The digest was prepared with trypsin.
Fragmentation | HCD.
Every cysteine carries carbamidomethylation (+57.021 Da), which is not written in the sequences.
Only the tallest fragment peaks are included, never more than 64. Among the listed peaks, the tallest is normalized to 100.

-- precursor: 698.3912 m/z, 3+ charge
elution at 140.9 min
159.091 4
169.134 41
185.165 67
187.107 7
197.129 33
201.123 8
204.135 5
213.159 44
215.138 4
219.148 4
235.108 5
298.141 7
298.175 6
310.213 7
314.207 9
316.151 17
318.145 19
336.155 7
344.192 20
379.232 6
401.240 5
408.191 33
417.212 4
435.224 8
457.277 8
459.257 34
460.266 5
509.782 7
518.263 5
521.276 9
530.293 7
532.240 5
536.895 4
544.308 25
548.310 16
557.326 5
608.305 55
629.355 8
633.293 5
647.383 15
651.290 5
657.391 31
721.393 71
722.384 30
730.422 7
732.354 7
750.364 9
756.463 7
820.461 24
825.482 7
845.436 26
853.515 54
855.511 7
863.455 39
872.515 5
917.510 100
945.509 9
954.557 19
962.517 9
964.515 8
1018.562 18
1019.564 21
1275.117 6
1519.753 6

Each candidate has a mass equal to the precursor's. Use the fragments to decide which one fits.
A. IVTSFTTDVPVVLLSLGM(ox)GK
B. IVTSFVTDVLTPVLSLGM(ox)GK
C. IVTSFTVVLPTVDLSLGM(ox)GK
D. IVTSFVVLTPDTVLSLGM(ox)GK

B, namely IVTSFVTDVLTPVLSLGM(ox)GK. How many b and y ions does each candidate match? 10 for A, 17 for B, 9 for C and 11 for D.

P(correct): 0.99
Ion assignments:
917.51,y9
721.39,y7
185.17,a2
608.31,y6
853.52,y9-CH4SO
213.16,b2
169.13,int. PV-CO
863.46,b8
459.26,y9^2
408.19,y4
197.13,int. PV
657.39,y7-CH4SO
845.44,b8-H2O
544.31,y6-CH4SO
820.46,y8
1019.56,y10 13C
344.19,y4-CH4SO
318.15,int. TSF-H2O
954.56,y10-CH4SO
1018.56,y10
316.15,int. VTD
548.31,b5
647.38,b6
521.28,y5
962.52,b9
314.21,b3
457.28,y5-CH4SO
435.22,int. VTSF
629.36,b6-H2O
201.12,int. VT
310.21,int. PVL
336.16,int. TSF
530.29,b5-H2O
187.11,y2-NH3
756.46,y8-CH4SO
298.14,int. VTD-H2O
509.78,y10^2
730.42,b7-H2O
298.18,int. TPV
401.24,b4
235.11,int. SF
557.33,y11-H2O^2
204.14,y2
215.14,int. LT